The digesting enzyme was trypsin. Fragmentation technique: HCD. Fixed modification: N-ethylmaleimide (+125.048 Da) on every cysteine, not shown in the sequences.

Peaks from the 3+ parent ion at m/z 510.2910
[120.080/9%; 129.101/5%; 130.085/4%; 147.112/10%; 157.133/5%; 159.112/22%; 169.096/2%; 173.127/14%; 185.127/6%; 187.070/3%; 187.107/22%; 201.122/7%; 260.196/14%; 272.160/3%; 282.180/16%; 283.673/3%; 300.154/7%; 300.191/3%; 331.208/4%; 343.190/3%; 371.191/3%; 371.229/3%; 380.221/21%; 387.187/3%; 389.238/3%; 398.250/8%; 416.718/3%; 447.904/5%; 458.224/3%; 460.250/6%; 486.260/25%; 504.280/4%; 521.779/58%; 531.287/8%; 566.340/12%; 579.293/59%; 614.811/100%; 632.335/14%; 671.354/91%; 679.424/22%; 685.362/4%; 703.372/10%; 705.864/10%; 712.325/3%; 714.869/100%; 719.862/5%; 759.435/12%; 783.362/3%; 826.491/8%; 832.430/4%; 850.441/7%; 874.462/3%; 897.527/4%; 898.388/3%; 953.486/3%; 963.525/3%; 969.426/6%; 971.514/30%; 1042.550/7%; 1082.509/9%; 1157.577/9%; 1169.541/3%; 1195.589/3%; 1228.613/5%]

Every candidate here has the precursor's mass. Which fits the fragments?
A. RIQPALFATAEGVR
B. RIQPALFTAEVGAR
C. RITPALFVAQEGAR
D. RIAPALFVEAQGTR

A
b and y ions that find a matching peak: 13 for A, 9 for B, 1 for C and 0 for D.

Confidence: very high
Interpreted peaks: immonium F 120.080; b5++ 283.673; y3+ 331.208; b3+ 398.250; y8-H2O++ 416.718; y4+ 460.250; y5+ 531.287; b5+ 566.340; y6+ 632.335; b6+ 679.424; y7-H2O+ 685.362; y7+ 703.372; b7+ 826.491; y8-H2O+ 832.430; y8+ 850.441; b8+ 897.527; y9+ 963.525